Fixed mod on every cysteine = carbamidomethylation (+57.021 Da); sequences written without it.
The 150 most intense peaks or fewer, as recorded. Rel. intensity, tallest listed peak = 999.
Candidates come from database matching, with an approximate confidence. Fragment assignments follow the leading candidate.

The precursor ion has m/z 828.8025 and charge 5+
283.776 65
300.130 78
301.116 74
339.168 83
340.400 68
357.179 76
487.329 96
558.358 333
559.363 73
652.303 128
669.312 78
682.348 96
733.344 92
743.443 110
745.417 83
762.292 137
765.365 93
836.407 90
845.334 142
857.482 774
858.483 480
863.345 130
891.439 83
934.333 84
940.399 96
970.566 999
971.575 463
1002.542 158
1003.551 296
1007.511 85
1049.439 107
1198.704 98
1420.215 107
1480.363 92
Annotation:
- y4, 487.329
- y5, 558.358
- y7, 743.443
- y8, 857.482
- y9, 970.566
- b9, 762.292
- b10, 863.345
- b10-H2O, 845.334
- internal GQN, 300.130
- y5+i, 559.363
- y8+i, 858.483
- y9+i, 971.575
ID: N[Deamidated]GASGTSDATGQNGQTYSQSAIQYLQGQQNILNNAANLLK - low, 60%
Measured neutral mass: 4138.976 Da

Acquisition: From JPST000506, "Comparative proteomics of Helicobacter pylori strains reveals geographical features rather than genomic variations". Conditions of this sample: organism: Helicobacter pylori. The digestion used trypsin.